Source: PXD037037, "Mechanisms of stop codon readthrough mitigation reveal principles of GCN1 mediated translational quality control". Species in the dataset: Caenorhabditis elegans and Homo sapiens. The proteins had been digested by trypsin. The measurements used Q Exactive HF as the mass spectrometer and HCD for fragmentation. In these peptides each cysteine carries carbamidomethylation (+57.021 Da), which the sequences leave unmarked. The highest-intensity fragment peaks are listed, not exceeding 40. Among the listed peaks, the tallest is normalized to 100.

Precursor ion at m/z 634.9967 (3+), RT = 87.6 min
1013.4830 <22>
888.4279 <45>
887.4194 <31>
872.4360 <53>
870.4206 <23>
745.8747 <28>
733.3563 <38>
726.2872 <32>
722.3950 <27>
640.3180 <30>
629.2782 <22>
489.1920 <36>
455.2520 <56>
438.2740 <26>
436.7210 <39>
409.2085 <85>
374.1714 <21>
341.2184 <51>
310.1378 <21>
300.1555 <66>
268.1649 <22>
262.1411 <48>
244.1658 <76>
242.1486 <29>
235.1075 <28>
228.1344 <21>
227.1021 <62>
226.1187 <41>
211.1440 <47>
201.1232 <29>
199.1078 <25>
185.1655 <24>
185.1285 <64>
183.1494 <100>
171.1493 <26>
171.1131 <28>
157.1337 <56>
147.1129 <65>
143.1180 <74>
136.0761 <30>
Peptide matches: {"LADLHTVEDERWPPPK": 0.99}
Molecular formula: C86H131N23O26 | Monoisotopic mass: 1901.9636 Da | Precursor error: +2.5 ppm | Explained intensity: 37% | From protein: Large ribosomal subunit protein mL41 (mrpl-41, P90993) | Precursor neutral mass: 1901.968 Da | Stretches of unproven order: L1-A2, H5-D9, E10-R11
Annotation: y1 147.11, a2 157.13, y3(2+) 171.11, b2 185.13, y2 244.17, b3 300.16, y3 341.22, y4 438.27, y7(2+) 455.25, b11(2+) 640.32, b12(2+) 733.36, y12(2+) 745.87, b15-NH3(2+) 870.42